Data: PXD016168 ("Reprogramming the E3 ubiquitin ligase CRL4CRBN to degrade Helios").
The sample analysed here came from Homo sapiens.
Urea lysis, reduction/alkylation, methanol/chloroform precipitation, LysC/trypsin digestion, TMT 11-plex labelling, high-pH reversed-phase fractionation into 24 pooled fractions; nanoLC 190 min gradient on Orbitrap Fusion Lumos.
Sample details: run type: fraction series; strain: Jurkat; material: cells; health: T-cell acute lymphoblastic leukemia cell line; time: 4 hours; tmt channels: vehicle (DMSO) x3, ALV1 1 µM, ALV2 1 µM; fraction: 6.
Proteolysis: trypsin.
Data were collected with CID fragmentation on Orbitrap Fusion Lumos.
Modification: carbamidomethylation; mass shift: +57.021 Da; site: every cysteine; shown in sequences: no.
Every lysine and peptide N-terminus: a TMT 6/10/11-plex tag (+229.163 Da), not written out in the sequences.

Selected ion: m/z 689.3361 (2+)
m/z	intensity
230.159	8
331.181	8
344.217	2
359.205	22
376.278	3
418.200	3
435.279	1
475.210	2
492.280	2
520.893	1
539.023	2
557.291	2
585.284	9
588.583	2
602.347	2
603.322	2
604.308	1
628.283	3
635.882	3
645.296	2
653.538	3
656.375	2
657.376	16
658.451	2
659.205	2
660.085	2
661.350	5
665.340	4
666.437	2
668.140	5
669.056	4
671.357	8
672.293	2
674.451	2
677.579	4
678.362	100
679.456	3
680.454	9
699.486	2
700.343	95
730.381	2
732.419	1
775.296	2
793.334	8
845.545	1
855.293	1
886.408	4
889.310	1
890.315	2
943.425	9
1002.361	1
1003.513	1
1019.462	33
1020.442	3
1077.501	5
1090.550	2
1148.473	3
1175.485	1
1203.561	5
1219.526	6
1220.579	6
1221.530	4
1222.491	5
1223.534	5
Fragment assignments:
359.205 b1
418.200 y3-NH3
557.291 a3
678.362 y5
700.343 b4
793.334 y6
886.408 b5
943.425 b6
1019.462 y8
1203.561 b8
Matches:
#1 EPEDWGPYR	very high
Chemical formula: C60[13C]4H89N14[15N]O19 | Calculated mass: 1376.6564 Da | Precursor error: +0.9 ppm | Matched intensity: 61% | Bonds covered: 6 of 8 | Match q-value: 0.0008 | Protein: Spermatogenesis-associated protein 33 (SPATA33, Q96N06) | Location: 114-122 | Observed mass: 1376.658 Da | Order not fixed by the main ion series: P2-E3, P7-Y8